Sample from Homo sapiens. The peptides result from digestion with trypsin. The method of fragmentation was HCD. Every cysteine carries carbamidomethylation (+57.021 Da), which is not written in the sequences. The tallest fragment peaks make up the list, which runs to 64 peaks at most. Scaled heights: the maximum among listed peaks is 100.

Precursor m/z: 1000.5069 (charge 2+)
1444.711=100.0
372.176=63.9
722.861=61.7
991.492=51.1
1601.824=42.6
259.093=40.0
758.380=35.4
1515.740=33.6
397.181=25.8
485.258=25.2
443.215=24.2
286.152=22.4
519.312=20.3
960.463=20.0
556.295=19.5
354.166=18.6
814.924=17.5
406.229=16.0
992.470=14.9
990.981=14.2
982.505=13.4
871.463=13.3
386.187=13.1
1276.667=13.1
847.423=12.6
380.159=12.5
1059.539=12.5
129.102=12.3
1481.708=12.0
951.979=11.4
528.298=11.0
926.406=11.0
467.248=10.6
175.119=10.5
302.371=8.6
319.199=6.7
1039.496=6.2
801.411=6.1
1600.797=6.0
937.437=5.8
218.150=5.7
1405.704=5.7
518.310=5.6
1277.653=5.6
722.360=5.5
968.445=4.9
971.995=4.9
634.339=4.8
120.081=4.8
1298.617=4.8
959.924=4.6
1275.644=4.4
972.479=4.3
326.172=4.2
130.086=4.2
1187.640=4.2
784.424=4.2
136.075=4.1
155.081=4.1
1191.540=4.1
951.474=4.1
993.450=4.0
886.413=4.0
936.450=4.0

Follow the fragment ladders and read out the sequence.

Precursor m/z = 1000.5069, charge = 2+, neutral mass = 1998.999 Da.

Take water plus a proton (19.018) as the start and read the y series from the C-terminus:
y2 218.150: +199.132 = maybe A + K; order not shown
y3 319.199: +101.049 = T
y4 406.229: +87.030 = S
y5 519.312: +113.083 = L/I
y6 634.339: +115.027 = D
y8 960.463: +326.124 = a mass that would fit Y + Y
y9 1059.539: +99.076 = V
y10 1187.640: +128.101 = K
y12 1444.711: +257.071 = maybe C(+57.02) + P; order not shown
y13 1515.740: +71.029 = A
The gap from the last y ion to the whole peptide (MH+) is 484.27, which corresponds to a gap that this step does not resolve

b ladder from the N-terminus, baseline proton = 1.007:
b2 259.093: +258.086 = a mass that would fit E + E
b3 372.176: +113.083 = L/I
b4 485.258: +113.082 = L/I
b5 556.295: +71.037 = A
b 1481.708: +925.413 = a gap that this step does not resolve

That gives <258.086>LLA<257.071>KV<326.124>DLST<199.132>; these steps do not settle the rest. Any L could be I.

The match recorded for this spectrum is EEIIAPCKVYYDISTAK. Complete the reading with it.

258.086 Da is EE, whose residues add up to 258.085.
257.071 Da is PC[+57.0215], whose residues add up to 257.083.
326.124 Da is YY, whose residues add up to 326.127.
199.132 Da is AK, whose residues add up to 199.132.
Peptide mass: 1998.997 Da (calculated).

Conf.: almost certain
Peak assignments: 129.102 -> y1-H2O, 130.086 -> y1-NH3, 136.075 -> imm Y, 218.150 -> y2, 259.093 -> b2, 319.199 -> y3, 354.166 -> b3-H2O, 372.176 -> b3, 386.187 -> internal PCK, 406.229 -> y4, 467.248 -> b4-H2O, 485.258 -> b4, 519.312 -> y5, 556.295 -> b5, 634.339 -> y6, 722.861 -> y12++, 758.380 -> y13++, 814.924 -> y14++, 871.463 -> y15++, 960.463 -> y8, 991.492 -> prec-H2O++, 1059.539 -> y9, 1187.640 -> y10, 1444.711 -> y12, 1481.708 -> b12, 1515.740 -> y13